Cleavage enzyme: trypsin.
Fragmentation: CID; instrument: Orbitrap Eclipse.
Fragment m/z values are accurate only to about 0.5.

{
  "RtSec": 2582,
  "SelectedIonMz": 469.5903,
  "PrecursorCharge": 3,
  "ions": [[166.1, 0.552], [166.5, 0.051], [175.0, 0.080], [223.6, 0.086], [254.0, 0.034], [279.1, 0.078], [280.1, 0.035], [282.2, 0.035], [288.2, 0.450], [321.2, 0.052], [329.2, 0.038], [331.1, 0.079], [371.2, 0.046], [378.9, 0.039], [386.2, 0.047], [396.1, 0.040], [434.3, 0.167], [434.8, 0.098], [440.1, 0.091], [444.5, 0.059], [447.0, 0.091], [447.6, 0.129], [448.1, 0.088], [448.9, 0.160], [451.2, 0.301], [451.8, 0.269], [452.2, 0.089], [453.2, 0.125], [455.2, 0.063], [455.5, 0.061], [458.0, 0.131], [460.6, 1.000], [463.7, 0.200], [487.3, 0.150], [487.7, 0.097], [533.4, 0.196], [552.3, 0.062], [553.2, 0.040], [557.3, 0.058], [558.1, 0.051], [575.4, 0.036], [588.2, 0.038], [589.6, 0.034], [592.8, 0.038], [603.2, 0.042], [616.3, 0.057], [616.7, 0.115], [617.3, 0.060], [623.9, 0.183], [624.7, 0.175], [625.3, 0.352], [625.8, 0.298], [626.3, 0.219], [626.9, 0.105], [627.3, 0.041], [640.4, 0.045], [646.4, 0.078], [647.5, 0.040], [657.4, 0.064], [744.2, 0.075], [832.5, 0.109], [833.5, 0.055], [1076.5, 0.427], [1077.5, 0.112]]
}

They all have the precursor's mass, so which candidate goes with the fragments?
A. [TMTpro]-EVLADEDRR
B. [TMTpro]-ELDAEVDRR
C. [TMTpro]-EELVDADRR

Option A. b and y ions matched: 13 for A, 8 for B and 8 for C.

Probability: 99%
Fragment ions: 166.1 is y2++ | 175.0 is y1 | 223.6 is y3++ | 288.2 is y4++ | 331.1 is y2 | 434.3 is b1 | 463.7 is precursor-H2O+++ | 487.3 is y8++ | 533.4 is b2 | 557.3 is y4-H2O | 575.4 is y4 | 616.7 is b8++ | 646.4 is b3 | 647.5 is b3 iso1 | 832.5 is b5 | 833.5 is b5 iso1 | 1076.5 is b7 | 1077.5 is b7 iso1